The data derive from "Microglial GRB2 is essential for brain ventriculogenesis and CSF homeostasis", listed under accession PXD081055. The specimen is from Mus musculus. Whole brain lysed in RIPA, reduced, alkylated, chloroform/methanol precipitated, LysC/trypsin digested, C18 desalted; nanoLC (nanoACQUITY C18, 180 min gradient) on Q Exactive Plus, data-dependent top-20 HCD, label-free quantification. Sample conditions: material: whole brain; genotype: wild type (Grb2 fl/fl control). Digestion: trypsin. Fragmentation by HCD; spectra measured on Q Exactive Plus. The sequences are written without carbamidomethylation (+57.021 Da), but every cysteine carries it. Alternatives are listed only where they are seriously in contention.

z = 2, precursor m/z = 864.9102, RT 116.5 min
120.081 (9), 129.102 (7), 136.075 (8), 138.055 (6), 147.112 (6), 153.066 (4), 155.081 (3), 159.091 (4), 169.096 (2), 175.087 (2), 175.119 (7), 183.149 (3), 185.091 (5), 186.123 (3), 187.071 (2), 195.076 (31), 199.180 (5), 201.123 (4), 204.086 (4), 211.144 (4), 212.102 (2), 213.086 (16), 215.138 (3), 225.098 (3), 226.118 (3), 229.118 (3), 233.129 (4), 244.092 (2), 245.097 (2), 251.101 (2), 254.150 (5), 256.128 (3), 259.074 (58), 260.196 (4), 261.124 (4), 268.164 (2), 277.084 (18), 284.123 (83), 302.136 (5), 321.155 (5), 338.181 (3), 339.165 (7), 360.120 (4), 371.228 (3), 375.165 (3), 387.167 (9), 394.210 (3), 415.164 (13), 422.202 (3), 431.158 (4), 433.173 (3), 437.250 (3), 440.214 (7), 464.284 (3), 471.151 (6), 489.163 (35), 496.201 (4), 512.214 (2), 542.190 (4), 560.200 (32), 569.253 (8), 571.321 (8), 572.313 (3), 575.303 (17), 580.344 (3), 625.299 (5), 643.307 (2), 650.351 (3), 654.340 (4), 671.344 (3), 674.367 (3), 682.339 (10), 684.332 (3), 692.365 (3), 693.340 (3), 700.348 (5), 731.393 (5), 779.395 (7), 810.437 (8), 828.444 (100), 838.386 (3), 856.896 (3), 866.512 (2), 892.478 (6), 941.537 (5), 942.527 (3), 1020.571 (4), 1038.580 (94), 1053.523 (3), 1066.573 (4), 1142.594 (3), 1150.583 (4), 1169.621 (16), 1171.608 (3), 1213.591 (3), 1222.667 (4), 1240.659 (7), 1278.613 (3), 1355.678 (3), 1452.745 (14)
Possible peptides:
1) [Acetyl]-SM[Oxidation]PDAMPLPGVGEELK	99%
PTMs: acetylation on the N-terminus and oxidation on M2 | Formula: C74H121N17O26S2 | Precursor error: -3.0 ppm | Intensity explained: 70% | Cleavages seen: 11 of 15 | From protein: S-adenosylhomocysteine hydrolase-like protein 1 (Ahcyl1, Q80SW1) | Protein's organism: Mus musculus
Fragment matches: y1-H2O = 129.102 | y1 = 147.112 | int(PG) = 155.081 | int(PL-CO) = 183.149 | int(DA) = 187.071 | int(PL) = 211.144 | b2-CH4SO = 213.086 | int(M[Oxidation]P) = 245.097 | int(PGV) = 254.150 | b2-H2O = 259.074 | y2 = 260.196 | int(LPG) = 268.164 | b2 = 277.084 | int(PDA) = 284.123 | int(M[Oxidation]PD) = 360.120 | y3-H2O = 371.228 | int(PDAM) = 415.164 | int(M[Oxidation]PDA) = 431.158 | int(PGVGE) = 440.214 | int(PLPGV) = 464.284 | b4-H2O = 471.151 | b4 = 489.163 | b5-CH4SO = 496.201 | int(PDAMP) = 512.214 | b5-H2O = 542.190 | b5 = 560.200 | int(PGVGEE) = 569.253 | y5 = 575.303 | int(PDAMPL) = 625.299 | y6 = 674.367 | y7 = 731.393 | y8-H2O = 810.437 | y8 = 828.444 | y10-H2O = 1020.571 | y10 = 1038.580 | y11 = 1169.621 | y12 = 1240.659 | y13 = 1355.678 | y14 = 1452.745